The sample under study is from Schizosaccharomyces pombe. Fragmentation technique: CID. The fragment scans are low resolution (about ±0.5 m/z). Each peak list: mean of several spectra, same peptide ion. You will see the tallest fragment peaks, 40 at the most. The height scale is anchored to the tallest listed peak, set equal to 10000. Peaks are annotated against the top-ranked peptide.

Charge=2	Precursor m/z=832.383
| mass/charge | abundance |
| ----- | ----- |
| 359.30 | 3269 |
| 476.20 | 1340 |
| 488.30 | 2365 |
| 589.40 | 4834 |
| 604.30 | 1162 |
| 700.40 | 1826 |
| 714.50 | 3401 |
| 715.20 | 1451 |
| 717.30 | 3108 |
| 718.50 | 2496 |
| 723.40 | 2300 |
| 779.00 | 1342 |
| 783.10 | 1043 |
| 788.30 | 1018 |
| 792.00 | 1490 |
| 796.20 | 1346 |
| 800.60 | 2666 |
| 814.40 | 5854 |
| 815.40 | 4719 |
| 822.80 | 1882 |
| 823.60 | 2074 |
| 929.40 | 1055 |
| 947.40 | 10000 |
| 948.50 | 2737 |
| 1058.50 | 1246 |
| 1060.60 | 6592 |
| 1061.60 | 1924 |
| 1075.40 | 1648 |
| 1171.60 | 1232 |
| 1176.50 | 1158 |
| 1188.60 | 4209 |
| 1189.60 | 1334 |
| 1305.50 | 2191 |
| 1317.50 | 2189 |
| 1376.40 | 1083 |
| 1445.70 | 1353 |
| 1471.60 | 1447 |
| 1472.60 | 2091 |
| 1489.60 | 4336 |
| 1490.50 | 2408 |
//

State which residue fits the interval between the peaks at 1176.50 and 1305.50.
With a residue mass of 129.04, glutamate (E) matches the gap of 129.00.

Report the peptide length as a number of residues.
The peptide has 14 residues.

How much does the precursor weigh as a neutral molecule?
Neutral mass: 1662.751 Da; formula: (m/z − 1.00728) × 2.

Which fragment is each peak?
359.30 is y3 | 488.30 is y4 | 589.40 is y5 | 947.40 is y8 | 1060.60 is y9 | 1188.60 is y10 | 1317.50 is y11 | 1445.70 is y12 | 723.40 is y12++ | 476.20 is b4 | 604.30 is b5 | 717.30 is b6 | 1075.40 is b9 | 1176.50 is b10 | 1305.50 is b11 | 1489.60 is b13 | 1171.60 is y10-NH3 | 714.50 is y12-H2O++ | 1058.50 is b9-NH3 | 1471.60 is b13-H2O | 1472.60 is b13-NH3 | 700.40 is y6-H2O or b6-NH3 | 814.40 is b7-H2O or y7-H2O | 929.40 is b8-NH3 or y8-H2O | 823.60 is parent-H2O++ | 948.50 is y8 iso1 | 1061.60 is y9 iso1 | 1189.60 is y10 iso1 | 1490.50 is b13 iso1

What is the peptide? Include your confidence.
AM[Oxidation]QEQLDNETEALR
ID confidence: 99%

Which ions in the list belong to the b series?
b4, b5, b6, b9, b10, b11 and b13.

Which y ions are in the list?
y3, y4, y5, y8, y9, y10, y11 and y12.

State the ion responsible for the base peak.
Peak m/z 947.40 -> y8: the last 8 residues (DNETEALR), charge 1+.

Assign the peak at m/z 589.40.
The ion y5 accounts for m/z 589.40: the last 5 residues (TEALR), charge 1+.